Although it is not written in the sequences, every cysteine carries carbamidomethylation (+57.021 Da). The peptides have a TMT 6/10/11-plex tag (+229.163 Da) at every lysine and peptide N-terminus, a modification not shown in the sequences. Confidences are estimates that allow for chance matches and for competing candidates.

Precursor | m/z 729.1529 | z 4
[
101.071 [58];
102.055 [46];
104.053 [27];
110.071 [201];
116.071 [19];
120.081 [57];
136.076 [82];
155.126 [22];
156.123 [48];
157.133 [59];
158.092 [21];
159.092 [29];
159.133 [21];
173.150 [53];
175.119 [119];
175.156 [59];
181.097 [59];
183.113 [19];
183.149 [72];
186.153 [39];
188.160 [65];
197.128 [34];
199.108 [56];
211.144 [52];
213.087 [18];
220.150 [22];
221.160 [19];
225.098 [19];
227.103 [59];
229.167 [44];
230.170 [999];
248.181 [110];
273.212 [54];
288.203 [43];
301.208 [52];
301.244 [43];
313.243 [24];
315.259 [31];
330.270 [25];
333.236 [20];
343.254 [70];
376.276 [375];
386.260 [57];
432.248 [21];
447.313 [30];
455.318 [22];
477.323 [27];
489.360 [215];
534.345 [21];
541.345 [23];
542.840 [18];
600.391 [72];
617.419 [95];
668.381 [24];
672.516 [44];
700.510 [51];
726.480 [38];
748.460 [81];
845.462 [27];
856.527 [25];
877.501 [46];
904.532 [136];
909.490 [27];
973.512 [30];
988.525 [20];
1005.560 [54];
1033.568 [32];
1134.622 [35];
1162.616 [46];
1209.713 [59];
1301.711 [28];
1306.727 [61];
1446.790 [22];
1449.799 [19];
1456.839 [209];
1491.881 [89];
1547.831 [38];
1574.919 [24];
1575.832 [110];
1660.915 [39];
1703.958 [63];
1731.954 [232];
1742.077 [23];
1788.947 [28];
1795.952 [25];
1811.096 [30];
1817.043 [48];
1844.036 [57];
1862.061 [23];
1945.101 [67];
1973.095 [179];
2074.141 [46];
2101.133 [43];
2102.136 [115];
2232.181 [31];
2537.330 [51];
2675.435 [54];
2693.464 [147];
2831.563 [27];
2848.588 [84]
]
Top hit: AMKDEEKM[Oxidation]ELQEMQLK, tentative or AMKDEEKM[Oxidation]EIQEMQLK, tentative
Leucine and isoleucine cannot be told apart here.
Fragment annotation, taking the likeliest candidate:
mz,ion
101.071,imm(Q)
102.055,imm(E)
104.053,imm(M)
230.170,intact tag
273.212,a1
301.208,b1
376.276,y1
432.248,b2
489.360,y2
600.391,y3-NH3
617.419,y3
748.460,y4
877.501,y5
904.532,b4
988.525,y6-NH3
1005.560,y6
1033.568,b5
1134.622,a6
1162.616,b6
1731.954,b9-CH4SO
1795.952,b9
1973.095,b11-CH4SO
2102.136,b12-CH4SO

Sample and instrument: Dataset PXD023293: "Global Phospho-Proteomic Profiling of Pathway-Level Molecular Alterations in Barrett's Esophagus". The sample analysed here came from Homo sapiens. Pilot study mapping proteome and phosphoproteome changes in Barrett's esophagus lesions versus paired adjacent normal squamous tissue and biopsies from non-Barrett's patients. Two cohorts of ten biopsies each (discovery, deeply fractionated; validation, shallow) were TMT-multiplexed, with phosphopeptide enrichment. Digestion was done with trypsin. Instrument: Q Exactive HF-X. Fragments with a clear isotope pattern were recalculated as singly charged ions.